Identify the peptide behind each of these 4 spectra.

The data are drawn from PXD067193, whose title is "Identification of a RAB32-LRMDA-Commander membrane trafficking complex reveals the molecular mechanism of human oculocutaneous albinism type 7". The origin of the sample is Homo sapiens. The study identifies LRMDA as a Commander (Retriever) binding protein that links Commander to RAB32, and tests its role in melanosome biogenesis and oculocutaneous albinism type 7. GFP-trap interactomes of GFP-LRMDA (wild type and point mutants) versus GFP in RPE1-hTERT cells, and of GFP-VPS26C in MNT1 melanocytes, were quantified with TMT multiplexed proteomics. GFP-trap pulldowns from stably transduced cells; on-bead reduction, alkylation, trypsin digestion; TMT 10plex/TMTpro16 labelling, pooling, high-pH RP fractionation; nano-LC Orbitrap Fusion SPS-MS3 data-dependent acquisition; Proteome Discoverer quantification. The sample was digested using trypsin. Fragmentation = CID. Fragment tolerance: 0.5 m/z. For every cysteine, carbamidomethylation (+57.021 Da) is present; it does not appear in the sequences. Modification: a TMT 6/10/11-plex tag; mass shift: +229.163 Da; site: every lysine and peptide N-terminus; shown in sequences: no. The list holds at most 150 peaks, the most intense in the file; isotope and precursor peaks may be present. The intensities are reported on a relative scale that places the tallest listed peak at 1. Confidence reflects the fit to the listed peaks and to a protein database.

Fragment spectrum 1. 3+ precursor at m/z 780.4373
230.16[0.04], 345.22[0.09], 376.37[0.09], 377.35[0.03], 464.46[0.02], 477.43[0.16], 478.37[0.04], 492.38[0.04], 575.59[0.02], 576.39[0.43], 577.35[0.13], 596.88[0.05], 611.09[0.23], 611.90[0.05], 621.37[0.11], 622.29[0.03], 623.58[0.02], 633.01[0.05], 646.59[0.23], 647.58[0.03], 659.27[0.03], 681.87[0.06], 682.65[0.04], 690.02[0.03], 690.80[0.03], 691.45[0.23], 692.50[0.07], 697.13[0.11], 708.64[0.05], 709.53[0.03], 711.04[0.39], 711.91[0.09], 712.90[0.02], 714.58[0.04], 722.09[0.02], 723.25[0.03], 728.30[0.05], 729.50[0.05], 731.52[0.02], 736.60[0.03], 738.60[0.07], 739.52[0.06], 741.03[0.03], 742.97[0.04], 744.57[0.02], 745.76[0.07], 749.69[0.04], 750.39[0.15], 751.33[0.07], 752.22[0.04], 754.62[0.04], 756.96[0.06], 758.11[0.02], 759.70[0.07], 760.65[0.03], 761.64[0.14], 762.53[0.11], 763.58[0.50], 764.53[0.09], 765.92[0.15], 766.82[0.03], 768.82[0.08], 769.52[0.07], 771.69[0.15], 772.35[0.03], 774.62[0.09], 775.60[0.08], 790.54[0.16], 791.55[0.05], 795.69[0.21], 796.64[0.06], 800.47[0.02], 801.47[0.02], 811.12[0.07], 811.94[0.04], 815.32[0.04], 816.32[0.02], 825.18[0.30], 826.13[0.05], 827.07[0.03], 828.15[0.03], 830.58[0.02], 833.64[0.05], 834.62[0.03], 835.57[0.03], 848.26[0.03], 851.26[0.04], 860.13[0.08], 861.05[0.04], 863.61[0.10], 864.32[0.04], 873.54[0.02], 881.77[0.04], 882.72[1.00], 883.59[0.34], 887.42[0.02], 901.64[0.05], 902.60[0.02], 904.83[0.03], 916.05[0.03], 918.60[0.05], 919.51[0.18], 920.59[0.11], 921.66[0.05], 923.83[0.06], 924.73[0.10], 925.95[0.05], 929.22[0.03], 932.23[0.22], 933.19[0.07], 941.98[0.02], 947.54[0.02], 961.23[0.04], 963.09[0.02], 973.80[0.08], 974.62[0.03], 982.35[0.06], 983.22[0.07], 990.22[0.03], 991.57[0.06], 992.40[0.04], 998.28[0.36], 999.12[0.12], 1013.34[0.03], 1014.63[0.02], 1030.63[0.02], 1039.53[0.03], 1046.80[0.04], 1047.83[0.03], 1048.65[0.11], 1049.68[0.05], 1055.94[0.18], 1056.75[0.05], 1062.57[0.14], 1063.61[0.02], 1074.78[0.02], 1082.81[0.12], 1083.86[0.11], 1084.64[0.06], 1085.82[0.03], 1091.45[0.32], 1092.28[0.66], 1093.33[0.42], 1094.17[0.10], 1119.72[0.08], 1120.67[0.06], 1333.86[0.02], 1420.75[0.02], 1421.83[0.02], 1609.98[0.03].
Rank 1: DFEELKAEEVDVTK 99%
Formula: C96[13C]12H174N19[15N]3O34
Precursor mass error: +1.0 ppm
Cleavages seen: 12 of 13
Order taken from the database: L5-K6
Fragment assignments: y1 (376.37); y2 (477.43); y3 (576.39); y4 (691.45); y5 (790.54); y6 (919.51); y7 (1048.65); y8 (1119.72); y10++ (795.69); y11++ (860.13); y12++ (924.73); y13++ (998.28); b1 (345.22); b2 (492.38); b3 (621.37); b4 (750.39); b7++ (646.59); b8 (1420.75); b8++ (711.04); b10++ (825.18); b11++ (882.72); b12++ (932.23); prec-H2O+++ (774.62); y1 13C (377.35); y2 13C (478.37); y3 13C (577.35); b3 13C (622.29); y4 13C (692.50); b4 13C (751.33); y5 13C (791.55); y6 13C (920.59); y7 13C (1049.68); y8 13C (1120.67); b8 13C (1421.83)

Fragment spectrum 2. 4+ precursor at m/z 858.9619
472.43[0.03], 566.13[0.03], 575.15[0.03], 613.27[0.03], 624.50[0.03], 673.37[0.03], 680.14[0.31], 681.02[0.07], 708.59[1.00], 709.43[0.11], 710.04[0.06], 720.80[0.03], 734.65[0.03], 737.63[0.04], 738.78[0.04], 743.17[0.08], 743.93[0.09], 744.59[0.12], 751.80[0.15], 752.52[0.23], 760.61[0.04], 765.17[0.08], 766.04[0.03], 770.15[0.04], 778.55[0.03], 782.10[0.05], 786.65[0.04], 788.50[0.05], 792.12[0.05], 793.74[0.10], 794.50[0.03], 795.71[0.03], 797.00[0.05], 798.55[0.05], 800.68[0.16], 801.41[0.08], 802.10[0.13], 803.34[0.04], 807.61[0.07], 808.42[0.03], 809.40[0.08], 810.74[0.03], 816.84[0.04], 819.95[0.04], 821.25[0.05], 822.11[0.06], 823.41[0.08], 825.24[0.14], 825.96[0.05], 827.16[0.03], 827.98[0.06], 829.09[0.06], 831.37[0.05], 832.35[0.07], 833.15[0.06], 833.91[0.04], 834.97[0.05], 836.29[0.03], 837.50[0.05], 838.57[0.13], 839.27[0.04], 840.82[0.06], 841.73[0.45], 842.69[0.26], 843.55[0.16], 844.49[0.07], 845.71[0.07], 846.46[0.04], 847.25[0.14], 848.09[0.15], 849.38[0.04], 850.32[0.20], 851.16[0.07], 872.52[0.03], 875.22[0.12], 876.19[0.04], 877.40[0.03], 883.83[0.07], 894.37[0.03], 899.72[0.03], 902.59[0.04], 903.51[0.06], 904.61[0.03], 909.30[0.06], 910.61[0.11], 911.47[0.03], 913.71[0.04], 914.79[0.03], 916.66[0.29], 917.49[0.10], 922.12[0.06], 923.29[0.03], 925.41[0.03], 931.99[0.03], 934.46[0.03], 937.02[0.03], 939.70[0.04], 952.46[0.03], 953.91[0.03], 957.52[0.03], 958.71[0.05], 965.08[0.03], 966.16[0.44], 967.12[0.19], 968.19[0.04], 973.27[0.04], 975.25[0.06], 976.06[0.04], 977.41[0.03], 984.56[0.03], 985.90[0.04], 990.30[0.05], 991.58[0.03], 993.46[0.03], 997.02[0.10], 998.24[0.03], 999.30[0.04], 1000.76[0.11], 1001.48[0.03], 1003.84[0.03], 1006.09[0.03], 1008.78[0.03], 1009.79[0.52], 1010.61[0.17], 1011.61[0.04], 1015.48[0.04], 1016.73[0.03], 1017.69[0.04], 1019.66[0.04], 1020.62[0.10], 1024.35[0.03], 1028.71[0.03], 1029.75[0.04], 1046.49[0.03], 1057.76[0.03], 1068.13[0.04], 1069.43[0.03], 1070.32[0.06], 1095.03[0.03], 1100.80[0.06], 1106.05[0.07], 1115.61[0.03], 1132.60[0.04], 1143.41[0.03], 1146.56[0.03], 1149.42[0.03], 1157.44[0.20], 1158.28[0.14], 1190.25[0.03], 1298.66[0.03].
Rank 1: ELPSEQQEQWEAFVSGPLAETNKK 99%
Formula: C145[13C]12H245N34[15N]3O48
Precursor mass error: +0.1 ppm
Cleavages seen: 7 of 23
Order taken from the database: E1-Q9, W10-E11, P17-K24
Fragment assignments: y8++ (680.14); y9++ (708.59); y11++ (801.41); y12++ (875.22); y13++ (910.61); b9 (1298.66); b13++ (916.66); b14++ (966.16); b15++ (1009.79); b15-H2O++ (1000.76)

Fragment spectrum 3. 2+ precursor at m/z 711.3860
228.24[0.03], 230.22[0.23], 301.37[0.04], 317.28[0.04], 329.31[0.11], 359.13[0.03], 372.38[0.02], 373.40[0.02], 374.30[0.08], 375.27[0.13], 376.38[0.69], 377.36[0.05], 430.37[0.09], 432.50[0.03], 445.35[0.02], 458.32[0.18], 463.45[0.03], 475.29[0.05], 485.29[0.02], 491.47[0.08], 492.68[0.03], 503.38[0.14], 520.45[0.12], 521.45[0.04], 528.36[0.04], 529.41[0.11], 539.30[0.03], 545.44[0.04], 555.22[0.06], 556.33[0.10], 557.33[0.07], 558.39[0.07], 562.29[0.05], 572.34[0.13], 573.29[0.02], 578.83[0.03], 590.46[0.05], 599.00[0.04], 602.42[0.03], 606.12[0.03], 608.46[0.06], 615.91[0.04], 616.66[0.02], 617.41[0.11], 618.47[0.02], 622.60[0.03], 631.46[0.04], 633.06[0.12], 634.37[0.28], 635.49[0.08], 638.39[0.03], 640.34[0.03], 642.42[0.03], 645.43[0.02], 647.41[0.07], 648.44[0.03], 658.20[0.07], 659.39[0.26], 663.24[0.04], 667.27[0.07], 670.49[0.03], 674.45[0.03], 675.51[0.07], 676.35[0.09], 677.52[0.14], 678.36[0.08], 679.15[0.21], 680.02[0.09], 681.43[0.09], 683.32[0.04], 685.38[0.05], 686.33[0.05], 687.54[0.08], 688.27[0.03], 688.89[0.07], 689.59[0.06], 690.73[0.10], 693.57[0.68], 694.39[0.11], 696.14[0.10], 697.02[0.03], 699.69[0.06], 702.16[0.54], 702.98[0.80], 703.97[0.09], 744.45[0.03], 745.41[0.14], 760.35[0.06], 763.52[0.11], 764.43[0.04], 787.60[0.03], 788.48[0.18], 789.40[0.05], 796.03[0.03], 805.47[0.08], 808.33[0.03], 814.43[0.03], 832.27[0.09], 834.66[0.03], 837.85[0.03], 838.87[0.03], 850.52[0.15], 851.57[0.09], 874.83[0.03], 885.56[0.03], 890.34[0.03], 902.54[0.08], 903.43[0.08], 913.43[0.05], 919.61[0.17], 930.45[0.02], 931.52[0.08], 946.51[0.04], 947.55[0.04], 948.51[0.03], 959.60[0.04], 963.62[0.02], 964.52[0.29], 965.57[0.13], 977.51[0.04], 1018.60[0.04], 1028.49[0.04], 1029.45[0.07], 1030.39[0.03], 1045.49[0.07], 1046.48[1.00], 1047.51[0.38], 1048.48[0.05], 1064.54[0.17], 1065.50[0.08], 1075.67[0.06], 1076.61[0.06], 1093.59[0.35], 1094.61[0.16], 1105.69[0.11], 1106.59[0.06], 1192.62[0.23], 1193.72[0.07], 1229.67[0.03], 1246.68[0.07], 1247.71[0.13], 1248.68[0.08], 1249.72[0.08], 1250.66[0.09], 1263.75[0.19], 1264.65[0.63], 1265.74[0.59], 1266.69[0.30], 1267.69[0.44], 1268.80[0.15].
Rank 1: VENSENGSK 99%
Formula: C53[13C]8H102N14[15N]2O22
Precursor mass error: +0.8 ppm
Cleavages seen: 8 of 8
Order taken from the database: none
Fragment assignments: y1 (376.38); y2 (463.45); y3 (520.45); y4 (634.37); y5 (763.52); y6 (850.52); y7 (964.52); y8 (1093.59); b1 (329.31); b2 (458.32); b3 (572.34); b4 (659.39); b5 (788.48); b6 (902.54); b7 (959.60); b8 (1046.48); y2-H2O (445.35); y3-NH3 (503.38); y4-NH3 (617.41); y5-H2O (745.41); y7-H2O (946.51); b4-NH3 (642.42); b8-H2O (1028.49); a1 (301.37); a2 (430.37); a7 (931.52); prec-H2O++ (702.16); y1 13C (377.36); y3 13C (521.45); b3 13C (573.29); y4-NH3 13C (618.47); y4 13C (635.49); y5 13C (764.43); b5 13C (789.40); y6 13C (851.57); y7 13C (965.57); b8 13C (1047.51); y8 13C (1094.61)

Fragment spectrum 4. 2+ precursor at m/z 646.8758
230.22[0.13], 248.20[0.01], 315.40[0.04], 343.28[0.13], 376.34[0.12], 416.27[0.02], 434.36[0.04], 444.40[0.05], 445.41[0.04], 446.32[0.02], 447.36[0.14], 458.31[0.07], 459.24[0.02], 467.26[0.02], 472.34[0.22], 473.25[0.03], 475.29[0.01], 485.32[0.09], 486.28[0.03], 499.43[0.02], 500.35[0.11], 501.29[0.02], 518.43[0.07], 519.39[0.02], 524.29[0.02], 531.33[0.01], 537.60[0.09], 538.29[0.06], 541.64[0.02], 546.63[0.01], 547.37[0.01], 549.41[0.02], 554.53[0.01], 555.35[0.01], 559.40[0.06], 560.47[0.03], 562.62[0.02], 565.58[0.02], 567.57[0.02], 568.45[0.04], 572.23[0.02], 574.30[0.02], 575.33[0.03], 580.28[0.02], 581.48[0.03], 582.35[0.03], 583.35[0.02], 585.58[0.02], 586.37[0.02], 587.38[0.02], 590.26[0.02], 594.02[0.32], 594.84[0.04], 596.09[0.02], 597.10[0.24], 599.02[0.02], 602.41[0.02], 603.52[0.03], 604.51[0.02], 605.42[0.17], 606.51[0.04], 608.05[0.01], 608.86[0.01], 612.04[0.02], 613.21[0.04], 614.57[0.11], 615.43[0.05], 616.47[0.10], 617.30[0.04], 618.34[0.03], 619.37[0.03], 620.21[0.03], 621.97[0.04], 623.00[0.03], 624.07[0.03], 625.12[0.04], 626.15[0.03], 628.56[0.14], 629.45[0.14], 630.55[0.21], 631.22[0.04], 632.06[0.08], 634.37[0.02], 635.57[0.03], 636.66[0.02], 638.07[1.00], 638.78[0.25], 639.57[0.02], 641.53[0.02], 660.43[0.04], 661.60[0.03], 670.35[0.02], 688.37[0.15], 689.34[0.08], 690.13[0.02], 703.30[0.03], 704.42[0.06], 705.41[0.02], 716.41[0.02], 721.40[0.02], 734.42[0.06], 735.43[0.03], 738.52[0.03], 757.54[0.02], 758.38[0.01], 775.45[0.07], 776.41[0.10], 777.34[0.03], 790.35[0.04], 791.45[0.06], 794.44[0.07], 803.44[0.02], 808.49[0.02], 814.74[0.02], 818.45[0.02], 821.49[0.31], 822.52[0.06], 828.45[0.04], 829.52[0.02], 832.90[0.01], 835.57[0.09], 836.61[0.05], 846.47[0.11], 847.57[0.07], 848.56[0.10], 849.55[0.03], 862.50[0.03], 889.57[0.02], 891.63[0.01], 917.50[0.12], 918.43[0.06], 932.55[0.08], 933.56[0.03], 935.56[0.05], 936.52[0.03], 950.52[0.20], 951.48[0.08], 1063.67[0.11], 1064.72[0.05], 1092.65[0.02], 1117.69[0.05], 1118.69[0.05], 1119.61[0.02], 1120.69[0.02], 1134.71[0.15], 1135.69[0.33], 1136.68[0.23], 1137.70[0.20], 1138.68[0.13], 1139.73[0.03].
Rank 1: LESESAAK 99%
Formula: C50[13C]8H99N11[15N]2O19
Precursor mass error: -1.5 ppm
Cleavages seen: 7 of 7
Order taken from the database: none
Fragment assignments: y1 (376.34); y2 (447.36); y3 (518.43); y4 (605.42); y5 (734.42); y6 (821.49); y7 (950.52); b1 (343.28); b2 (472.34); b3 (559.40); b4 (688.37); b5 (775.45); b6 (846.47); b7 (917.50); y3-H2O (500.35); y4-H2O (587.38); y7-H2O (932.55); b6-H2O (828.45); a2 (444.40); prec-H2O++ (638.07); b2 13C (473.25); y3 13C (519.39); b3 13C (560.47); y4 13C (606.51); b4 13C (689.34); y5 13C (735.43); y6 13C (822.52); b6-H2O 13C (829.52); b6 13C (847.57); b7 13C (918.43); y7 13C (951.48)